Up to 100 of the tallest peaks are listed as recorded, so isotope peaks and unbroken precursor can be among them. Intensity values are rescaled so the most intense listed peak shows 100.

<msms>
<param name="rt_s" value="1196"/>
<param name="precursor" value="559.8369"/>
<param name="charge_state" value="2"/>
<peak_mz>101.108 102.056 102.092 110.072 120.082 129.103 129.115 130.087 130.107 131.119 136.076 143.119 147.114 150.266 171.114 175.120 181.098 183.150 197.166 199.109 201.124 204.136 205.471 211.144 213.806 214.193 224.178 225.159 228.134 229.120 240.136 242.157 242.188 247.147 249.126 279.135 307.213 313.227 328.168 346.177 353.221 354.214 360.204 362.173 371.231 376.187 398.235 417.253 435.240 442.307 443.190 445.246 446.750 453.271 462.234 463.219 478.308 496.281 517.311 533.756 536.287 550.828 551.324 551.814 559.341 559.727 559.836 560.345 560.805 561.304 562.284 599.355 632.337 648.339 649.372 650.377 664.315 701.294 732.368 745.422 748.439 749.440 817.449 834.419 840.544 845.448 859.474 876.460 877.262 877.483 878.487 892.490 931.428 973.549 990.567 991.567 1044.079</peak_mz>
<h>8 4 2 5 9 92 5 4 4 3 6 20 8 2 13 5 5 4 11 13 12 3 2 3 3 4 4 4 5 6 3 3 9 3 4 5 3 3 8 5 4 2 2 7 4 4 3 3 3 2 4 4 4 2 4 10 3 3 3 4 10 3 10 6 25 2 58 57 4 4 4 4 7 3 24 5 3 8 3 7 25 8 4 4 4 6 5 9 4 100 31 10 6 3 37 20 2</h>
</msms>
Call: KIEVITRPY (confidence 0.99)
Mods: none; Calculated monoisotopic mass: 1117.6495 Da; Precursor mass error: +8.7 ppm; Cleavages seen: 7 of 8; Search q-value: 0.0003; Source protein: Transcriptional regulator (C3Y92_04560, A0A4V0YQJ8); Observed mass: 1117.659 Da; Peptide ends: one end was not made by the enzyme; Order not shown by the fragments: P8-Y9
Labelled peaks:
ion	m/z
a1	101.11
E immonium	102.06
R immonium	129.12
Y immonium	136.08
internal-EV-CO	201.12
a2	214.19
b2-H2O	224.18
b2-NH3	225.16
internal-EV	229.12
b2	242.19
y2	279.14
b3-H2O	353.22
b3	371.23
y3	435.24
b4-NH3	453.27
y4	536.29
prec-H2O++	550.83
prec-NH3++	551.32
prec++	559.84
y5-NH3	632.34
y5	649.37
y5 isotope	650.38
y6	748.44
y6 isotope	749.44
b7	840.54
y7-H2O	859.47
y7	877.48
y7 isotope	878.49
y8-NH3	973.55
y8	990.57
y8 isotope	991.57

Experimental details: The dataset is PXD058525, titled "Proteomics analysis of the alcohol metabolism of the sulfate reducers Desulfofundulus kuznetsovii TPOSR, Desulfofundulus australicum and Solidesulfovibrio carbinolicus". Conditions of this sample: material: cells; genotype: wild type; treatment: electron donor: methanol; dose: 20 mM; medium: sulfate basal medium with cobalt and vitamin B12; time: mid-exponential phase. Digestion of the proteins employed trypsin. Setup: Orbitrap Exploris 480, HCD.